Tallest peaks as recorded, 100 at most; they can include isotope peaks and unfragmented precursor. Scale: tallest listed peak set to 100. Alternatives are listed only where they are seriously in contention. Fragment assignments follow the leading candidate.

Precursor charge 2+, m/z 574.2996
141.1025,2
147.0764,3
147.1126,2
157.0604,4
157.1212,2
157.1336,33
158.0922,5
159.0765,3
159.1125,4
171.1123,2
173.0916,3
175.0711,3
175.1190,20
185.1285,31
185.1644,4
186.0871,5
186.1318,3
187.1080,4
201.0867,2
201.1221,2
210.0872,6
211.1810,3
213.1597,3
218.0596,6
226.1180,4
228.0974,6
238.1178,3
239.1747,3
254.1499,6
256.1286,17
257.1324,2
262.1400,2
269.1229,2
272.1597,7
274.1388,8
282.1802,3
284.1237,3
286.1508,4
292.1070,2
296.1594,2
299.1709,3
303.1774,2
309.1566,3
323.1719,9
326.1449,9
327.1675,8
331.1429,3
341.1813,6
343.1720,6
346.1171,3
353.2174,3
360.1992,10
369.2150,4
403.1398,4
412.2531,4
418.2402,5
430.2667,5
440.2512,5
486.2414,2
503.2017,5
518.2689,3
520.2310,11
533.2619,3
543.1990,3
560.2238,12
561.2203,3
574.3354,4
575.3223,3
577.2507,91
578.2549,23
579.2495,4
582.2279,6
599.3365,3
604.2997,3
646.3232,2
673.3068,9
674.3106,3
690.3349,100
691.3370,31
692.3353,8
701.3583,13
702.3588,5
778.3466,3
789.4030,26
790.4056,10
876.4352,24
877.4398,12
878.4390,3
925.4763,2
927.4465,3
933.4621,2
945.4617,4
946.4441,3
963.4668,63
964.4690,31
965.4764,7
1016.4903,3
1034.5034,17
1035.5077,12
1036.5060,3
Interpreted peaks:
  175.1190 y1
  303.1774 y2
  360.1992 y3
  520.2310 y4
  577.2507 y5
  690.3349 y6
  789.4030 y7
  876.4352 y8
  963.4668 y9
  1034.5034 y10
  185.1285 b2
  272.1597 b3
  158.0922 y1-NH3
  286.1508 y2-NH3
  343.1720 y3-NH3
  503.2017 y4-NH3
  560.2238 y5-NH3
  673.3068 y6-NH3
  945.4617 y9-H2O
  946.4441 y9-NH3
  1016.4903 y10-H2O
  254.1499 b3-H2O
  341.1813 b4-H2O
  440.2512 b5-H2O
  157.1336 a2
  147.0764 internal-SS-CO
  157.0604 internal-SS-H2O
  159.0765 internal-AS
  159.1125 internal-SV-CO
  171.1123 internal-LG
  175.0711 internal-SS
  185.1644 internal-VL-CO
  186.0871 internal-GQ
  187.1080 internal-SV
  213.1597 internal-VL
  218.0596 internal-GC(+57.02)
  256.1286 internal-SSV-H2O
  274.1388 internal-SSV
  331.1429 internal-LGC(+57.02)
  346.1171 internal-C(+57.02)GQ
  403.1398 internal-GC(+57.02)GQ
  186.1318 b2 isotope
  257.1324 internal-SSV-H2O isotope
  578.2549 y5 isotope
  674.3106 y6-NH3 isotope
  691.3370 y6 isotope
  692.3353 y6 2nd isotope
  790.4056 y7 isotope
  877.4398 y8 isotope
  878.4390 y8 2nd isotope
  964.4690 y9 isotope
  965.4764 y9 2nd isotope
  1035.5077 y10 isotope
  1036.5060 y10 2nd isotope
Best candidate: LASSVLGC(+57.02)GQR, probability 0.99
Modified residues: carbamidomethylation on C8; Theoretical neutral mass: 1146.5815 Da; Mass error: +2.7 ppm; Source protein: Ribosomal protein L19 (MMYC01_202658, A0A175WD33); Residues: 28-38; Protein's organism: Madurella mycetomatis; Order not fixed by the main ion series: none

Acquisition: The sample comes from Madurella mycetomatis. Proteins were subjected to digestion with trypsin. Instrument: Q Exactive; fragmentation: HCD.